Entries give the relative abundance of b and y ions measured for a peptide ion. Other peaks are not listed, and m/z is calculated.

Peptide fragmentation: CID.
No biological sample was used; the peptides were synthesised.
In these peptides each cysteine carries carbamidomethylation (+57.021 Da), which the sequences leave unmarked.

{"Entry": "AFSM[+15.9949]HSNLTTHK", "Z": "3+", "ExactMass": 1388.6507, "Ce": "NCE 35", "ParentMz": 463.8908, "m_z": [219.113,385.219,400.717,452.703,469.246,486.267,542.764,553.750,586.280,599.351,622.280,659.814], "y": [120,110,20,830,30,60,30,60,1000,30,50,110], "ion": ["b2","y3","y7++","b8++","y8++","y4","y9++","b10++","y10++","y5","b11++","y11++"]}

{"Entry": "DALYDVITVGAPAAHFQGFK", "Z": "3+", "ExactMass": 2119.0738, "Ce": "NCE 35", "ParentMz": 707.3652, "m_z": [300.155,463.219,501.761,537.280,565.791,578.246,615.325,665.849,677.314,722.391,747.883,771.925,790.398,829.438,891.446,905.463,910.970,967.512,990.514,1002.516,1047.536], "y": [100,50,80,60,330,30,140,110,120,280,10,130,50,530,30,10,1000,250,20,30,20], "ion": ["b3","b4","y9++","y10++","y11++","b5","y12++","y13++","b6","y14++","b15++","y15++","b7","y16++","b8","y8","y17++","y18++","b9","y9","b10"]}

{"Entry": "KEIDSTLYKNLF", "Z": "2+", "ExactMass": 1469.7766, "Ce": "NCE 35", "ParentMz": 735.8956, "m_z": [258.145,279.170,371.229,393.213,399.231,486.256,521.308,539.793,573.288,596.814,653.356,674.336,684.372,787.420,797.456,898.503,950.483,985.535,1078.578,1100.562,1192.621,1213.646,1342.689], "y": [30,20,60,20,20,290,170,30,40,250,1000,80,170,240,60,50,390,270,240,70,30,90,90], "ion": ["b2","y2","b3","y3","y6++","b4","y4","b9++","b5","b10++","b11++","b6","y5","b7","y6","y7","b8","y8","b9","y9","b10","y10","y11"]}